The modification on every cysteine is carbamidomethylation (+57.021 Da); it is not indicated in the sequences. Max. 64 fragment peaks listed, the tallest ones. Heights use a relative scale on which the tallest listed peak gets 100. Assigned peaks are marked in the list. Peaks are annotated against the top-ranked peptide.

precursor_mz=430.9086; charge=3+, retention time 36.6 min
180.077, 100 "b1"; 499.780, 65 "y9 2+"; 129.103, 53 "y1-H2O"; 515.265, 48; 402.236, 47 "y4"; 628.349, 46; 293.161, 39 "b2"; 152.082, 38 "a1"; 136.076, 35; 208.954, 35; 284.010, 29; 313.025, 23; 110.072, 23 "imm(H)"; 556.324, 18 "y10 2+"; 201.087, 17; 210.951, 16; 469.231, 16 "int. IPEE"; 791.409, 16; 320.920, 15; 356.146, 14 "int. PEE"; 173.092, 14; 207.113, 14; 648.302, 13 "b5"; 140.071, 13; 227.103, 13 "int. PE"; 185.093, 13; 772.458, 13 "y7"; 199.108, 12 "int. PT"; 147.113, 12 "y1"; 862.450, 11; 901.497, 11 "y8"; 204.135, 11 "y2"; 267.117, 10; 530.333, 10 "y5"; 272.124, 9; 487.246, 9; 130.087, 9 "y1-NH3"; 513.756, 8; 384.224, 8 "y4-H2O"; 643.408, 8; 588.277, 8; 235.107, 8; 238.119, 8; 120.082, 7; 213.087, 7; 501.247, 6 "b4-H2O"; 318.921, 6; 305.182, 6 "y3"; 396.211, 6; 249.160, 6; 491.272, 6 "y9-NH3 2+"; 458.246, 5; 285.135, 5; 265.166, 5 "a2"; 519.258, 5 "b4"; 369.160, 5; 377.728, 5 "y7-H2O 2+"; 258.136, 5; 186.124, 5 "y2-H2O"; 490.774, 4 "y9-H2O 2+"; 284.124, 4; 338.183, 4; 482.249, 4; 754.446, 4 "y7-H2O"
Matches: {"(ac)-HIPEELKPTGK": "99%"}
Formula: C58H95N15O18 | Cleavages seen: 10 of 10 | Source protein: Carbohydrate sulfotransferase 10 (CHST10, O43529) | Protein positions: 58-68 | Organism: Homo sapiens | Residues whose order the peaks leave open: none

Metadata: organism=Homo sapiens. Proteins were digested with trypsin. The method of fragmentation was HCD.